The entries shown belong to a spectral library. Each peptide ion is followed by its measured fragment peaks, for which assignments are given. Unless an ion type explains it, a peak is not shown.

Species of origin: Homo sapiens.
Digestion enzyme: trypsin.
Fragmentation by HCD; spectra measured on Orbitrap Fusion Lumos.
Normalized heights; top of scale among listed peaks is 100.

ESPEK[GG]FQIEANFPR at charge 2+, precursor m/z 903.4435
272.171	19	y2
419.243	13	y3
469.240	28	internal PEK[GG]
533.284	7	y4
604.322	29	y5
616.310	14	internal PEK[GG]F
682.357	16	y10++
733.362	44	y6
795.409	96	y12++
846.447	39	y7
974.506	50	y8
1121.572	100	y9
1363.702	14	y10
Conf.: 99%

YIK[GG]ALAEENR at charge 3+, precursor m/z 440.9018
136.075	100	imm Y
175.119	24	y1
249.160	49	a2
289.162	27	y2
418.203	29	y3
547.245	47	y4
618.285	56	y5
Conf.: 99%

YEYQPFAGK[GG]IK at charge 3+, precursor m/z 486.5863
129.102	33	y1-H2O
130.086	10	y1-NH3
136.075	71	imm Y
147.113	17	y1
242.188	11	y2-H2O
265.118	32	a2
293.114	49	b2
371.205	19	internal AGK[GG]
484.285	23	internal AGK[GG]I
559.358	42	y4
584.235	41	b4
630.394	100	y5
681.284	21	b5
777.458	19	y6
874.505	28	y7
Conf.: 99%

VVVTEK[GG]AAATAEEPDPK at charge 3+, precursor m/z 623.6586
171.149	100	a2
199.144	59	b2
244.165	82	y2
298.209	10	b3
314.183	11	internal K[GG]A
456.247	29	y4
714.339	25	y6
785.376	36	y7
886.427	43	y8
957.452	28	y9
1028.489	29	y10
1099.526	34	y11
Conf.: 99%